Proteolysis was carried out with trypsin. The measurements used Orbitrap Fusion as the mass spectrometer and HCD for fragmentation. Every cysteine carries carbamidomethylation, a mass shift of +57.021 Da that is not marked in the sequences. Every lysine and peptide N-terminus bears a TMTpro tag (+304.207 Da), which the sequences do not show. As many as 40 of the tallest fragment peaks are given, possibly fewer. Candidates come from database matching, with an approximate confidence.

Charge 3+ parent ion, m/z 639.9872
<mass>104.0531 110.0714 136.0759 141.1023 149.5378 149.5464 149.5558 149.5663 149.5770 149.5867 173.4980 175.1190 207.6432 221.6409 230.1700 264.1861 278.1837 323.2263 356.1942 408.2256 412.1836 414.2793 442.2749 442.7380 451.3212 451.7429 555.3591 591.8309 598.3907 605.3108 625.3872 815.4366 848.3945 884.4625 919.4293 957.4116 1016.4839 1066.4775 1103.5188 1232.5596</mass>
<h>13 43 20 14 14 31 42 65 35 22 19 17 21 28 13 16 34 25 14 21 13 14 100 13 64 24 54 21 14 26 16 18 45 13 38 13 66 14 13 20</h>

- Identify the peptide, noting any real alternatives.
  1) HLMESPANEMTPTR (confidence 99%)

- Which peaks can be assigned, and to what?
  442.27 b1; 1016.48 y9; 555.36 b2; 848.39 y7; 110.07 H immonium; 919.43 y8; 278.18 b2 2+; 221.64 b1 2+; 605.31 y5; 451.74 b5 2+; 408.23 b4 2+; 1232.56 y11; 815.44 b4; 175.12 y1; 414.28 a1; 356.19 y3-NH3; 884.46 b5-H2O; 442.74 b5-H2O 2+; 104.05 M immonium; 1103.52 y10; 412.18 int(PANE)

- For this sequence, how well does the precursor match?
  The m/z should be 639.9876 in theory, so the error is -0.6 ppm.

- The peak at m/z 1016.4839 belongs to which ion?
  Peak m/z 1016.4839 -> y9: the last 9 residues (PANEMTPTR), charge 1+.

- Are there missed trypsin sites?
  It has none.

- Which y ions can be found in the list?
  y1, y5, y7, y8, y9, y10 and y11.